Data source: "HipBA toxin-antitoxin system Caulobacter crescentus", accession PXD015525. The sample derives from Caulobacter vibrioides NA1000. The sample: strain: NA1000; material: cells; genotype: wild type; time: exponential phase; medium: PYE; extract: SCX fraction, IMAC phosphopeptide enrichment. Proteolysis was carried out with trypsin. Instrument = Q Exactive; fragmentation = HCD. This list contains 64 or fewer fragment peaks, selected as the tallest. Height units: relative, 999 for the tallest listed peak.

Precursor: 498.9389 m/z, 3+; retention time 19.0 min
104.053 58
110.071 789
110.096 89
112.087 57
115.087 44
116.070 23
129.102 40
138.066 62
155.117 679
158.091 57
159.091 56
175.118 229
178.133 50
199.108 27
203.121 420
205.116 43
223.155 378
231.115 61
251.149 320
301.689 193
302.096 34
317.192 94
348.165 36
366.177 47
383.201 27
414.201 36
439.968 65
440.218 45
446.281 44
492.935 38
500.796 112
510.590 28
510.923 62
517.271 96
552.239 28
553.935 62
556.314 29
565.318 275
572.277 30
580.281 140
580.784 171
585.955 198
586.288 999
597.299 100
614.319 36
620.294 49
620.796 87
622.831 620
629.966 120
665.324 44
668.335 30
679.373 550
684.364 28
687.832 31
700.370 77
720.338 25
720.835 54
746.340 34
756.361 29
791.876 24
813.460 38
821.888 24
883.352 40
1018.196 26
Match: HLDEGLIDRGITR
Conf.: very strong
Chemical formula: C63H107N21O21 | Calculated mass: 1493.7950 Da | Bond coverage: 8 of 12 | Source protein: Methionine--tRNA ligase (metG, B8H5U4) | Protein positions: 221-233 | Neutral mass: 1493.795 Da | Residues the ladder does not order: I7-D8, R9-T12
Peak assignments: imm. H 110.071, imm. R-NH3 112.087, y1-NH3 158.091, y1 175.118, a2 223.155, b2 251.149, y5++ 301.689, int. DEG 302.096, b3-H2O 348.165, b3 366.177, p-H2O+++ 492.935, y9++ 500.796, b5 552.239, y10-H2O++ 556.314, y10++ 565.318, y11-NH3++ 614.319, y11++ 622.831, b6 665.324, y12++ 679.373, y6-NH3 700.370, y7-NH3 813.460